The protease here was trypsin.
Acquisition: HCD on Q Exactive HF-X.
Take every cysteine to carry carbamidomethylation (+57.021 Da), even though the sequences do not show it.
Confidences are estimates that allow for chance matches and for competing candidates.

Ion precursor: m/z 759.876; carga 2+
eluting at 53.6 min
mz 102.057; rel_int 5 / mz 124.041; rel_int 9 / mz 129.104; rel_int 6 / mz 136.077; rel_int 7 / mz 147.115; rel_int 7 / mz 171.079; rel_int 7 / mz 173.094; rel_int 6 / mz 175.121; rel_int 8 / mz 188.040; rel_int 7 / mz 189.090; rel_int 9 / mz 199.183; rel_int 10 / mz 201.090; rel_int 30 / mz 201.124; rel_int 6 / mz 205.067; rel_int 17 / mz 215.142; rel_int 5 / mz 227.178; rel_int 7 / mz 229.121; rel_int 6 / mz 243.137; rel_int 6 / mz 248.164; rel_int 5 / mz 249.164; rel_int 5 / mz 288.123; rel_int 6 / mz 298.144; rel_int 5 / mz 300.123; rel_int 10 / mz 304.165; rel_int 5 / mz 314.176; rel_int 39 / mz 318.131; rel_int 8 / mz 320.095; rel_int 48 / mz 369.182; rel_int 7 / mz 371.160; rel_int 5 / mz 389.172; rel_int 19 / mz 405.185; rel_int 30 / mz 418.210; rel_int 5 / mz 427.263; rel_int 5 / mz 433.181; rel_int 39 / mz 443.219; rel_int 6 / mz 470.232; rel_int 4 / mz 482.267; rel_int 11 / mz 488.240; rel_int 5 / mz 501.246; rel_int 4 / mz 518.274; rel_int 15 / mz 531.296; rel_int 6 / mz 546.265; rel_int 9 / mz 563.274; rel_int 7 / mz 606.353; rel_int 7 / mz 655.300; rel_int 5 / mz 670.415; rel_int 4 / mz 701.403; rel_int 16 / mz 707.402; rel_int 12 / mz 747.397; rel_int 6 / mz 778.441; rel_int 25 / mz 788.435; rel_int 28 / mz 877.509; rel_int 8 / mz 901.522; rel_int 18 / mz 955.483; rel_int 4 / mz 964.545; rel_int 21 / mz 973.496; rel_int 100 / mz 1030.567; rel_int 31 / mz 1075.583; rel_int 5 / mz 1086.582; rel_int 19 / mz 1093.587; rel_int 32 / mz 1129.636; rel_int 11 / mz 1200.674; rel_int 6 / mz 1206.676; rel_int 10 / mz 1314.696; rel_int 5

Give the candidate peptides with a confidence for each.
GM(+15.99)DIIPEAIEDATK - 0.90

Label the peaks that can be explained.
102.057 = E immonium, 129.104 = y(1)-H2O, 147.115 = y(1), 205.067 = b(2), 248.164 = y(2), 288.123 = internal DAT, 298.144 = internal PEA, 320.095 = b(3), 369.182 = b(4)-CH4SO, 405.185 = a(4), 433.181 = b(4), 443.219 = internal EAIE, 482.267 = b(5)-CH4SO, 518.274 = a(5), 546.265 = b(5), 563.274 = y(5), 655.300 = internal PEAIED, 747.397 = y(7), 955.483 = y(9)-H2O, 973.496 = y(9), 1086.582 = y(10), 1314.696 = y(12)
Apparently also in the isolation window: AELIESVATSTGLTK [z=2] - 201.090 = b(2), 314.176 = b(3), 427.263 = b(4), 606.353 = y(6), 707.402 = y(7), 778.441 = y(8), 877.509 = y(9), 964.545 = y(10), 1093.587 = y(11), 1206.676 = y(12)